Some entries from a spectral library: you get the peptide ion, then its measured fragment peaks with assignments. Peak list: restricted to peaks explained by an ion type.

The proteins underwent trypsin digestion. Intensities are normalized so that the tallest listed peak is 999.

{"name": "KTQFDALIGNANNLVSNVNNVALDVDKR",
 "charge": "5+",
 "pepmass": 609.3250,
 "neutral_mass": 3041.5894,
 "peakList": [[84.083, 124, "imm. K-NH3"], [86.094, 479, "imm. L/I"], [87.058, 164, "imm. N"], [172.071, 164, "int GN"], [175.118, 186, "y1"], [202.082, 225, "int SN"], [214.115, 123, "int NV"], [283.141, 102, "int VSN-H2O"], [300.161, 108, "int DAL"], [301.147, 184, "int VSN"], [303.206, 999, "y2"], [401.208, 103, "y3-NH3"], [517.309, 207, "y4"], [572.316, 143, "y10^2"], [603.283, 102, "b5-NH3"], [620.300, 310, "b5"], [632.341, 361, "y5"], [674.327, 215, "b6-NH3"], [691.356, 354, "b6"], [745.407, 225, "y6"], [763.419, 102, "y14-NH3^2"], [786.421, 143, "b7-H2O"], [787.400, 184, "b7-NH3"], [804.426, 861, "b7"], [816.458, 835, "y7"], [915.518, 149, "y8"], [917.520, 190, "b8"], [942.518, 108, "y17^2"], [1012.552, 129, "y9-NH3"], [1029.552, 145, "y9"], [1143.630, 414, "y10"], [1159.612, 103, "b11"], [1370.733, 103, "b26^2"], [1443.759, 687, "y13"], [1542.841, 246, "y14"]]}
Estimated confidence: very high

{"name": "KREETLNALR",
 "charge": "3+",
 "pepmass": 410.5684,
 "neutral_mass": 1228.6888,
 "peakList": [[175.116, 20, "y1"], [271.175, 16, "y2-NH3"], [288.199, 42, "y2"], [322.673, 16, "b5^2"], [359.238, 115, "y3"], [379.211, 38, "b6^2"], [397.229, 13, "b3-NH3"], [404.569, 16, "p-H2O^3"], [414.254, 15, "b3"], [456.257, 46, "y4-NH3"], [471.755, 11, "b8^2"], [473.284, 364, "y4"], [526.265, 11, "b4-NH3"], [543.289, 13, "b4"], [569.347, 14, "y5-NH3"], [586.356, 26, "y5"], [616.346, 10, "a5"], [626.327, 45, "b5-H2O"], [627.314, 22, "b5-NH3"], [644.340, 38, "b5"], [687.409, 20, "y6"], [729.429, 120, "a6"], [739.402, 24, "b6-H2O"], [740.394, 22, "b6-NH3"], [757.413, 24, "b6"], [854.433, 19, "b7-NH3"], [871.482, 13, "b7"], [1101.604, 19, "y9"], [1229.700, 999, "p"]]}
Estimated confidence: very high

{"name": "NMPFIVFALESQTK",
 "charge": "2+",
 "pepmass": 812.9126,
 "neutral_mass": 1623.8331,
 "peakList": [[218.098, 495, "a2"], [343.146, 396, "b3"], [358.217, 989, "y3-H2O"], [463.253, 593, "y4"], [592.285, 521, "y5"], [705.365, 791, "y6"], [804.395, 323, "p-NH3^2"], [923.488, 495, "y8"], [1005.502, 396, "y9-NH3"], [1022.545, 999, "y9"], [1135.662, 496, "y10"], [1379.783, 297, "y12"]]}
Estimated confidence: very high